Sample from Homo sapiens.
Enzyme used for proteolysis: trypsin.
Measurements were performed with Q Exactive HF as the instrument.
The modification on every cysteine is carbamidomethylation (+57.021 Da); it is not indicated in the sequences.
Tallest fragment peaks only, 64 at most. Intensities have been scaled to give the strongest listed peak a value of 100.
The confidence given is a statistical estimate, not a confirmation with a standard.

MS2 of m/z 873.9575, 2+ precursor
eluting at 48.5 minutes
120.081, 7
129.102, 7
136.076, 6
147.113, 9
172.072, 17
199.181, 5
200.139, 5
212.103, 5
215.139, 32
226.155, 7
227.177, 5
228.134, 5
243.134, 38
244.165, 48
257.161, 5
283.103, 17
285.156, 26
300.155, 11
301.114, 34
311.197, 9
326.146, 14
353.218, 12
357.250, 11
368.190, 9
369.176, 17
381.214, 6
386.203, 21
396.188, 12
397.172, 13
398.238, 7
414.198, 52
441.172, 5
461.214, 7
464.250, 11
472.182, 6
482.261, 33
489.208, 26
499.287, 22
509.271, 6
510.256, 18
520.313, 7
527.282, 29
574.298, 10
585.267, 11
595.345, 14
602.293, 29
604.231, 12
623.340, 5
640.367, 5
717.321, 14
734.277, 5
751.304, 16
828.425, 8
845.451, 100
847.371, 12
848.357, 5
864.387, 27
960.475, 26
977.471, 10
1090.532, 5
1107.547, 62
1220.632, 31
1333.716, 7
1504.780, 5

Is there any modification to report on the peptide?
The answer is no.

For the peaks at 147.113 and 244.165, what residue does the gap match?
Peak-to-peak difference 97.052; matches proline (P), residue mass 97.053.

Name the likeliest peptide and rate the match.
1. IEGNLIFDPNNYLPK (very strong, 99%)

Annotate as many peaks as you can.
120.081 imm(F), 129.102 y1-H2O, 136.076 imm(Y), 147.113 y1, 172.072 internal GN, 199.181 internal LI-CO, 200.139 internal NL-CO, 212.103 internal PN, 215.139 a2, 226.155 y2-H2O, 227.177 internal LI, 228.134 internal NL, 243.134 b2, 244.165 y2, 283.103 internal EGN-H2O, 285.156 internal GNL, 300.155 b3, 301.114 internal EGN, 326.146 internal PNN, 357.250 y3, 386.203 a4, 396.188 b4-H2O, 397.172 b4-NH3, 398.238 internal GNLI, 414.198 b4, 441.172 internal DPNN, 489.208 internal PNNY, 499.287 a5, 509.271 b5-H2O, 510.256 b5-NH3, 520.313 y4, 527.282 b5, 602.293 internal PNNYL, 623.340 b6-NH3, 640.367 b6, 828.425 y7-NH3, 845.451 y7, 960.475 y8, 1107.547 y9, 1220.632 y10, 1333.716 y11, 1504.780 y13

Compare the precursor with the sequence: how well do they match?
The theoretical value, m/z 873.9567, yields a relative error of +0.9 ppm.

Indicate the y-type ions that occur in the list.
y1, y2, y3, y4, y7, y8, y9, y10, y11 and y13.